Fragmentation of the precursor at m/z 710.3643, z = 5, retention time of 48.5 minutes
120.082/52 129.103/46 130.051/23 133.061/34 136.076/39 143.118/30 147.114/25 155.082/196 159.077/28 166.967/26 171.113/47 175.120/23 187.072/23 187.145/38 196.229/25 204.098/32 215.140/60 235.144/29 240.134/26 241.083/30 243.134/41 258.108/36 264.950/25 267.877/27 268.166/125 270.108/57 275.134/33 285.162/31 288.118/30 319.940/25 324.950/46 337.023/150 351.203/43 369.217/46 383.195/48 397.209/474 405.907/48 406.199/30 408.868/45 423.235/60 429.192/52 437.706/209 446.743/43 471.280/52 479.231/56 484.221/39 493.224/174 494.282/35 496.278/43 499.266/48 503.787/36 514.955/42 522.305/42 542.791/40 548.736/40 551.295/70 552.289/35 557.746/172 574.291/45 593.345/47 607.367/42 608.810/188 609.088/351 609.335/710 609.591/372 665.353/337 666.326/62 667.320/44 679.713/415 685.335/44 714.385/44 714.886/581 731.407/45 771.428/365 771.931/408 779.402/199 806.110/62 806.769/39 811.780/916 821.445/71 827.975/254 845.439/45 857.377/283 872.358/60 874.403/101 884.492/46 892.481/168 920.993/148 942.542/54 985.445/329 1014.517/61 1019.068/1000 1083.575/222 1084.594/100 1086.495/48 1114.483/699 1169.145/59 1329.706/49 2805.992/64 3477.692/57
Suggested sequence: ITFHGEGDQEPGLEPGDIIIVLDQKDHAVFTR as its M+1 isotope
Probability: 0.90
PTMs: none | Calculated monoisotopic mass: 3545.7791 Da | Matched intensity: 66% | Protein: DnaJ homolog subfamily A member 1 (DNAJA1, P31689) | Observed mass: 3546.785 Da (M+1 peak) | Order not shown by the fragments: I1-T2, F3-H4, G5-E6, G7-D8, P11-L13, P15-I18, Q24-K25, D26-H27, F30-T31
Fragment matches: 120.082 is imm F, 143.118 is int(GL-CO), 155.082 is int(PG), 159.077 is int(GE-CO), 171.113 is int(GL), 175.120 is y1, 187.072 is int(GE), 187.145 is a2, 215.140 is b2, 243.134 is int(LE), 258.108 is int(QE), 268.166 is int(PGL), 270.108 is int(PGD), 383.195 is int(PGDI), 397.209 is int(EPGL), 423.235 is y3, 429.192 is b8++, 484.221 is b9-H2O++, 493.224 is b9++, 496.278 is int(PGDII), 499.266 is b4, 522.305 is y4, 542.791 is y9-NH3++, 548.736 is b10-H2O++, 551.295 is y9++, 557.746 is b10++, 593.345 is y5, 608.810 is y10++, 665.353 is y11++, 667.320 is b6-H2O, 679.713 is y18+++, 685.335 is b6, 714.886 is y12++, 771.428 is y13++, 771.931 is y13++ 13C, 811.780 is y22+++, 827.975 is y14++, 845.439 is y7, 857.377 is b8, 985.445 is b9, 1019.068 is y18++, 1083.575 is y19++, 1086.495 is a10, 1114.483 is b10, 1329.706 is y11

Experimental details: The sample analysed here came from Homo sapiens. Proteins were proteolysed with trypsin. The experiment used HCD for fragmentation.